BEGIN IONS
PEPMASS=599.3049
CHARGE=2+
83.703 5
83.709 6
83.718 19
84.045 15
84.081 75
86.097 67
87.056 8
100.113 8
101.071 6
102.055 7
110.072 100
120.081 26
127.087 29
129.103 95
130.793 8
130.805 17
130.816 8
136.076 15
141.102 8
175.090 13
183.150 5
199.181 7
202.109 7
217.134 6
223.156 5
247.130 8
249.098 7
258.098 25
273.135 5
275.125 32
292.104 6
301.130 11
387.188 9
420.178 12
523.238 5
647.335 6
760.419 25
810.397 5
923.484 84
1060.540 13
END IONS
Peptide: HHYTIEREL (confidence 90%)
Elemental formula: C53H80N16O16; Precursor error: +1.2 ppm; Share of listed intensity explained: 48%; Backbone bonds with an ion: 3 of 8; Species: Homo sapiens
Annotated peaks:
- imm E-H2O, 84.045
- imm L/I, 86.097
- imm E, 102.055
- imm H, 110.072
- imm Y, 136.076
- a2, 247.130
- int. HY-CO, 273.135
- b2, 275.125
- int. HY, 301.130
- b3-H2O, 420.178
- y6, 760.419
- y7, 923.484
- y8, 1060.540

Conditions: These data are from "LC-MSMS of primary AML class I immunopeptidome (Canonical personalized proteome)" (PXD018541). Taxon: Homo sapiens. Recorded for this sample: material: leukemic blasts; clinical group: acute myeloid leukemia; extract: MHC class I peptides. Measurement was carried out with no protease digestion. Measured on Q Exactive HF.